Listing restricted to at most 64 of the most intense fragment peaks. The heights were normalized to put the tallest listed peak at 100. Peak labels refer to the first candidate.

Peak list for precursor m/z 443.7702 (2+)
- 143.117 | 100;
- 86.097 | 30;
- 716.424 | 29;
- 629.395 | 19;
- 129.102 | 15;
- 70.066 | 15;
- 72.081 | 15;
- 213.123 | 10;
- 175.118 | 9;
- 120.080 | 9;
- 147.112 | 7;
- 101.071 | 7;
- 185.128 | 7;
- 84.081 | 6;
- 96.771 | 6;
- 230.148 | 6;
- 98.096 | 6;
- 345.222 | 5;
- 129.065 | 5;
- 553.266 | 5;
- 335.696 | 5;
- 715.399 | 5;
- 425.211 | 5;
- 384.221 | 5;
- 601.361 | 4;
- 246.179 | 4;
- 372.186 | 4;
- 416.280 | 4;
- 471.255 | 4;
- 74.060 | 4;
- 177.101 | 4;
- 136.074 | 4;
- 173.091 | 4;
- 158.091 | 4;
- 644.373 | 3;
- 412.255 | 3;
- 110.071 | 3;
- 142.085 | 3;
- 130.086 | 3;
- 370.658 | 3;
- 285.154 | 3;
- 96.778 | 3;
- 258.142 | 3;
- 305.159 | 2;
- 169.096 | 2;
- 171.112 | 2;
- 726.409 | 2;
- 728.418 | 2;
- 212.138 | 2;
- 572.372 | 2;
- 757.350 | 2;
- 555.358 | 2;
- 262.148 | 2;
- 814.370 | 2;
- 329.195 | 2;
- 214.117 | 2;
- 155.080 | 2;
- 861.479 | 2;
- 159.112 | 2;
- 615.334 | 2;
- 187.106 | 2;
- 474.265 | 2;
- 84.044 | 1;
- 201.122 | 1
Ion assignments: 147.112 = y1, 246.179 = y2, 416.280 = y4, 572.372 = y6, 629.395 = y7, 716.424 = y8, 171.112 = b1, 258.142 = b2, 372.186 = b4, 471.255 = b5, 129.102 = y1-H2O, 130.086 = y1-NH3, 143.117 = a1, 230.148 = a2, 214.117 = GGV internal, 285.154 = GGVA internal, 72.081 = imm V, 84.081 = imm K-NH3, 86.097 = imm L/I
Putative IDs:
#1 [Carbamidomethyl]-LSGGVAVVK [probable, 90%]
Chemical formula: C39H71N11O12 | Calculated mass: 885.5284 Da | Observed mass: 885.526 Da | Order not fixed by the main ion series: A6-V7

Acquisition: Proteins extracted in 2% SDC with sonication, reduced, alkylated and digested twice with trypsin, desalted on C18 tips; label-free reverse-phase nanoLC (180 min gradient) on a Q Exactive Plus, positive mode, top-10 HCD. Sample details: organism: Synechococcus; treatment: cyanophage infection. Protein digestion was performed with trypsin. Precursors were fragmented using HCD.